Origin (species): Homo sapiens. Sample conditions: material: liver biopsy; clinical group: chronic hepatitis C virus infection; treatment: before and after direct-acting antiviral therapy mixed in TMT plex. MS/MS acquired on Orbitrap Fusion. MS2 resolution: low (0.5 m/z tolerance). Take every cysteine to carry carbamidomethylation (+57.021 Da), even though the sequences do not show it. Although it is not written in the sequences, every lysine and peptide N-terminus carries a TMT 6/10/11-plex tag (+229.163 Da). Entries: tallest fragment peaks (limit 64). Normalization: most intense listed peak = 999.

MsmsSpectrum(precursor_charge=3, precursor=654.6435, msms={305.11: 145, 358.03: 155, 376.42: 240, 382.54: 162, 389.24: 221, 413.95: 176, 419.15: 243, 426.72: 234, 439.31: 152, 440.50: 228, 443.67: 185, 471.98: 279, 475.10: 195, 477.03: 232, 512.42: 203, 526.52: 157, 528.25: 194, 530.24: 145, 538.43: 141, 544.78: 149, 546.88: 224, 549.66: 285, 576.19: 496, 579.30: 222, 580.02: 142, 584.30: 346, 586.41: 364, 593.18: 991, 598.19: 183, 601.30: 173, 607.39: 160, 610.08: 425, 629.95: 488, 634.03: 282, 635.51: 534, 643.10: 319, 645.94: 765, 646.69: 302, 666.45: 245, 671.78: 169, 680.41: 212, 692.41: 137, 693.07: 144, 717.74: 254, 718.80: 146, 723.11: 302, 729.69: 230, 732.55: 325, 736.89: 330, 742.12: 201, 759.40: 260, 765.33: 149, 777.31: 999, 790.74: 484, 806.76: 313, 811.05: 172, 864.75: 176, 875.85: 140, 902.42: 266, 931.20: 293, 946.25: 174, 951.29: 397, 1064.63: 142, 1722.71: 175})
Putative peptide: LWSS[+79.9663]PAFSPTCPFR [likely]; LWS[+79.9663]SPAFSPTCPFR [long shot]
From protein: C-myc promoter-binding protein (DENND4A, Q7Z401)
Protein positions: 1279-1292
Protein's organism: Homo sapiens
Precursor neutral mass: 1960.909 Da
Peak annotations (first sequence): y6 777.31; b8 2+ 593.18; b6 951.29; b8-H2O 2+ 584.30; b7 2+ 549.66; y6-H2O 759.40; y12 2+ 717.74; y3 419.15; y4 579.30; y6 2+ 389.24; y5 680.41; b4-H2O 765.33; b8-H3PO4 2+ 544.78; y2-NH3 305.11; b10 2+ 692.41